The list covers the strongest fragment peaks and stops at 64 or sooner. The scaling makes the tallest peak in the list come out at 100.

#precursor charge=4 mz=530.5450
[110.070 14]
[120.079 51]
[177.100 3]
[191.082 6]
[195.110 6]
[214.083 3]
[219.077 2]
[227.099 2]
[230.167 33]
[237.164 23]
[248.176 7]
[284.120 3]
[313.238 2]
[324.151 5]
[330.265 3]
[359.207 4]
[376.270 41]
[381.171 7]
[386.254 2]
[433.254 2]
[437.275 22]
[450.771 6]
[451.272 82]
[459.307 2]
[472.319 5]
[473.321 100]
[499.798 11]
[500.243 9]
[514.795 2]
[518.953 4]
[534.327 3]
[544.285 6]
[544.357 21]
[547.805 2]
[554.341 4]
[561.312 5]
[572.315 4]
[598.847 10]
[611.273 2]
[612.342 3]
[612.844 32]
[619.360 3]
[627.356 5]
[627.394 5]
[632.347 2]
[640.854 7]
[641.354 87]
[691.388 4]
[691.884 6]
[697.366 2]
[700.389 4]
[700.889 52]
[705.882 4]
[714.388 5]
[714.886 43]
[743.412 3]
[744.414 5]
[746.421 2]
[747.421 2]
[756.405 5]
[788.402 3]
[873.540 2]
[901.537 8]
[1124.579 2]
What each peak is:
- y1, 376.270
- y2, 473.321
- y2^2+, 237.164
- y3, 544.357
- y4, 691.388
- b1, 359.207
- b3, 544.285
- b4, 901.537
- b4^2+, 451.272
- b5^2+, 499.798
- b7^2+, 612.844
- b8^2+, 641.354
- b9^2+, 714.886
- b10^2+, 788.402
- y4-64, 627.394
- b8-18^2+, 632.347
- b9-18^2+, 705.882
- a4, 873.540
- int. M(+15.99)A-28, 191.082
- int. PP, 195.110
- int. M(+15.99)A, 219.077
- int. PE, 227.099
- int. PEG, 284.120
- int. PPE, 324.151
- int. PPEG, 381.171
- immonium F, 120.079
- whole tag, 230.167
Best hit: (+229.16)-EGQK(+229.16)PPEGFM(+15.99)APK(+229.16) (confidence 99%)
Modifications: a TMT 6/10/11-plex tag on the N-terminus, a TMT 6/10/11-plex tag on K4, oxidation on M10 and a TMT 6/10/11-plex tag on K13 | Elemental formula: C87[13C]12H158N19[15N]3O26S | Calculated monoisotopic mass: 2118.1752 Da | Matched intensity: 73% | Bond coverage: 10 of 12 | Source protein: Bifunctional 3'-phosphoadenosine 5'-phosphosulfate synthase 1 (Papss1, Q60967) | Organism: Mus musculus | Neutral mass: 2118.151 Da | Order not fixed by the main ion series: G2-Q3, P6-E7

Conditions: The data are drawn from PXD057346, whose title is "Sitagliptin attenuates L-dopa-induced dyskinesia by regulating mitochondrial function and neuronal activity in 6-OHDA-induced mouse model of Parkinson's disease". The analysed material came from Mus musculus. The sample: run type: fraction series; material: striatum; mixed conditions: vehicle + L-dopa and sitagliptin + L-dopa; fraction: fraction 01. Proteolysis: trypsin. The fragmentation method was HCD, and the measurements were made on Orbitrap Exploris 240.